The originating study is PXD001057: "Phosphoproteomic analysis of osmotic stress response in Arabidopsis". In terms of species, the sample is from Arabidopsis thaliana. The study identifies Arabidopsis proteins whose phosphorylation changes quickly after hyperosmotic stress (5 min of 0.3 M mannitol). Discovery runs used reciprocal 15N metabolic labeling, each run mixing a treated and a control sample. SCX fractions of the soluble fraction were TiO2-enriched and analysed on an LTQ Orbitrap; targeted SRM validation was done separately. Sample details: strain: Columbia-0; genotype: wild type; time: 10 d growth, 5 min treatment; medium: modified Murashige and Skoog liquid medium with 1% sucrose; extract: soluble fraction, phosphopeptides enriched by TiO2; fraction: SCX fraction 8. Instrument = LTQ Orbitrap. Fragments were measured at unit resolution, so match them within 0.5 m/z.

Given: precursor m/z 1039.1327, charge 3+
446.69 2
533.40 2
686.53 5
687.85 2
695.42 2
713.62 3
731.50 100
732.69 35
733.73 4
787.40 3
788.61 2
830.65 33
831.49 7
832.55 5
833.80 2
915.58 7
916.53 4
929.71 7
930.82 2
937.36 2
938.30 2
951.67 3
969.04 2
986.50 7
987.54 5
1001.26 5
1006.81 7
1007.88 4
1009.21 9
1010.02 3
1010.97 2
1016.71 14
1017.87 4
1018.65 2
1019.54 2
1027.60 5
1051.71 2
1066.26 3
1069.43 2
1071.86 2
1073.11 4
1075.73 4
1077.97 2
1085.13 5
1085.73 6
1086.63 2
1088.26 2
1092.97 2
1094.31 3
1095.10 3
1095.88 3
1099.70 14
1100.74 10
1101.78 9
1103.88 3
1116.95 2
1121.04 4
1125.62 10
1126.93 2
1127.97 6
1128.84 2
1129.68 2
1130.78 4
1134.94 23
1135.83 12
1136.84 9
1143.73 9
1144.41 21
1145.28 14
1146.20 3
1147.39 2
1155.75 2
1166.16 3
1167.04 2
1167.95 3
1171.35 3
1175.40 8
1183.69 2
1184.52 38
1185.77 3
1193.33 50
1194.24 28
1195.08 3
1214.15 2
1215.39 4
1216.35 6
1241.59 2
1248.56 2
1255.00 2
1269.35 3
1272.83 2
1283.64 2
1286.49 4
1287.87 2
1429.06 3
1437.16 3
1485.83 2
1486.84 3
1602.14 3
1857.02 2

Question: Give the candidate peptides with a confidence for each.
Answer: DKLSEITQAIDDDDT[+79.9663]DDESVVPTSGELK
Assignment confidence: fairly confident, 85%
Next best: DKLSEITQAIDDDDTDDES[+79.9663]VVPTSGELK (doubtful, 10%)
The doubt is over which residue is modified.

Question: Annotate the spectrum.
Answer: y7 (731.50) | b21^2+ (1193.33) | y7 iso1 (732.69) | y8 (830.65) | b20-18^2+ or b20-17^2+ (1134.94) | b21-98^2+ (1144.41) | b10 (1099.70) | y10 (1016.71) | b10 iso1 (1100.74) | y18^2+ (1009.21) | b20^2+ (1143.73) | b8 (915.58) | y9 (929.71) | y8 iso1 (831.49) | b6 (686.53) | y10 iso1 (1017.87) | b8 iso1 (916.53) | y17^2+ (951.67) | y9 iso1 (930.82) | b22^2+ (1241.59) | y24-98^2+ (1287.87) | y5 (533.40)

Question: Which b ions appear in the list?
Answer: b6, b8, b10, b20, b21 and b22.

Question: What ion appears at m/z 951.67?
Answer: It is y17^2+ at m/z 951.67: the last 17 residues (DDDTDDESVVPTSGELK), charge 2+.

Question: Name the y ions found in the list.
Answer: y5, y7, y8, y9, y10, y17 and y18.

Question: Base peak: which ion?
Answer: Assignment for m/z 731.50: y7, i.e. the last 7 residues (PTSGELK), charge 1+.